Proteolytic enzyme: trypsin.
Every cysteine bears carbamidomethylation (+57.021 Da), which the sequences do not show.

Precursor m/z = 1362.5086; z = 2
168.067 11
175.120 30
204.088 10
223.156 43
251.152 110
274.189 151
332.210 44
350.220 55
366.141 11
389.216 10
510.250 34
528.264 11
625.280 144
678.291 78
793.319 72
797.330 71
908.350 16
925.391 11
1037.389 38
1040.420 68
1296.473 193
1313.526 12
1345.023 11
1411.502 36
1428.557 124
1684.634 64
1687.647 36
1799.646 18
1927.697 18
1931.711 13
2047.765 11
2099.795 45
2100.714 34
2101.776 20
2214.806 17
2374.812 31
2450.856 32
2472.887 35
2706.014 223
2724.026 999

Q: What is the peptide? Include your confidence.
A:
* HLVCN(+0.98)GDQDCLDGSDEDDCEDVR - 0.99

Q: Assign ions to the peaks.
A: 2724.026 precursor, 1296.473 y11, 274.189 y2, 625.280 b5, 1428.557 b12, 251.152 b2, 678.291 y5, 793.319 y6, 797.330 b7, 1040.420 b9, 350.220 b3, 332.210 b3-H2O, 223.156 a2, 1037.389 y8, 1687.647 b15, 1411.502 y12, 510.250 b4, 2450.856 b21, 2374.812 y20, 175.120 y1, 1799.646 y15, 1927.697 y16, 908.350 y7, 1931.711 b17, 1313.526 b11, 925.391 b8, 389.216 y3

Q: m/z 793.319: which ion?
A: The peak at m/z 793.319 is assigned to y6, which represents the last 6 residues (DCEDVR), charge 1+.